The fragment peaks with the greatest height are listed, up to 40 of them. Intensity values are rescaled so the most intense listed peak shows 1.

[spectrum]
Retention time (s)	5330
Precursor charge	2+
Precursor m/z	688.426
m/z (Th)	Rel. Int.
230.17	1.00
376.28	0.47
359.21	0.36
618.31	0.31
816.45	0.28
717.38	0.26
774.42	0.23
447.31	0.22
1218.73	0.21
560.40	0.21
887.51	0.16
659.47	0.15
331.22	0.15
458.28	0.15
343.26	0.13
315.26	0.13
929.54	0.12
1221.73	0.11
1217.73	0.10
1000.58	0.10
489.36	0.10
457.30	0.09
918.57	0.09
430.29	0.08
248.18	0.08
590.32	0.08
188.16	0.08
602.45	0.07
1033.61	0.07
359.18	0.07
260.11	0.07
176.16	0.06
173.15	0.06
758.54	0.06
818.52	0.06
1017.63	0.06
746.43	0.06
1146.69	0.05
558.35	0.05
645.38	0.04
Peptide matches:
1) [TMT6plex]-EVC[Carbamidomethyl]VVLAK[TMT6plex]: near certain, 99%
Formula: C56[13C]8H112N12[15N]2O16S
Calculated monoisotopic mass: 1374.8311 Da
Explained intensity: 69%
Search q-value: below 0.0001
Observed mass: 1374.837 Da
Interpreted peaks: y1 at 376.28, y2 at 447.31, y3 at 560.40, y4 at 659.47, y5 at 758.54, y6 at 918.57, y7 at 1017.63, b1 at 359.21, b2 at 458.28, b3 at 618.31, b4 at 717.38, b5 at 816.45, b6 at 929.54, b7 at 1000.58, a1 at 331.22, a2 at 430.29, a3 at 590.32, int(VC[Carbamidomethyl]) at 260.11, int(VC[Carbamidomethyl]V) at 359.18, whole tag at 230.17

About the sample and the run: This one is from Mus musculus. The sample: material: spinal cord, Triton X-100 insoluble fraction; extract: 0.5% Triton X-100 insoluble fraction. The proteins had been digested by trypsin. Acquired on Orbitrap Fusion Lumos.